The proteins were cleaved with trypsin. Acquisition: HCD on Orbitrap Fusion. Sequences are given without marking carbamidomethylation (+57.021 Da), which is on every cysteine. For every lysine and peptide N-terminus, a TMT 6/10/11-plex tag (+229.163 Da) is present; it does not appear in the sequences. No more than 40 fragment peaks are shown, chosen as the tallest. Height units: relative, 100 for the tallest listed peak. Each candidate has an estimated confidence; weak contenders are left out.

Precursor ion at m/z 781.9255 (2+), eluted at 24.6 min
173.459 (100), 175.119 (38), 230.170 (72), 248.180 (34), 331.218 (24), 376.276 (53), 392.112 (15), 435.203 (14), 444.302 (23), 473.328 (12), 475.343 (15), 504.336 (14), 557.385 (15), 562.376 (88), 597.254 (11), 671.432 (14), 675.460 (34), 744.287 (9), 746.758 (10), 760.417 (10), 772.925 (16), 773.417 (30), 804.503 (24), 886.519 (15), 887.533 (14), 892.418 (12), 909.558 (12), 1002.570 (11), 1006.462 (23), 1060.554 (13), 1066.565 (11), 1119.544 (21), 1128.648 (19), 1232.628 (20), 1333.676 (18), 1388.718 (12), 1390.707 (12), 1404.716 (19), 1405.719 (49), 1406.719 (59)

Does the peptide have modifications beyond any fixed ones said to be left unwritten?
No, none to report.

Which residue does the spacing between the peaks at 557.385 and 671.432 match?
The separation is 114.047, consistent with asparagine (N) at residue mass 114.043.

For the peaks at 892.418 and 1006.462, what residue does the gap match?
Gap of 114.044 observed, consistent with residue mass 114.043 for asparagine (N).

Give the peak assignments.
175.119: y(1), 230.170: intact tag, 331.218: b(1), 435.203: y(3), 444.302: b(2), 557.385: b(3), 671.432: b(4), 772.925: prec-H2O++, 773.417: prec-NH3++, 886.519: b(6), 892.418: y(7), 1006.462: y(8), 1119.544: y(9), 1128.648: b(8), 1232.628: y(10), 1388.718: b(10)

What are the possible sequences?
TLLNSQLEMER 0.99

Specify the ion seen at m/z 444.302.
Ion: b(2). m/z: 444.302. Corresponds to the first 2 residues (TL), charge 1+.

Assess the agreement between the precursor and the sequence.
The calculated value is m/z 781.9241, and the resulting error is +1.8 ppm.

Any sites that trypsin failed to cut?
No.

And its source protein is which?
TATA element modulatory factor (TMF1, P82094), residues 889 to 899.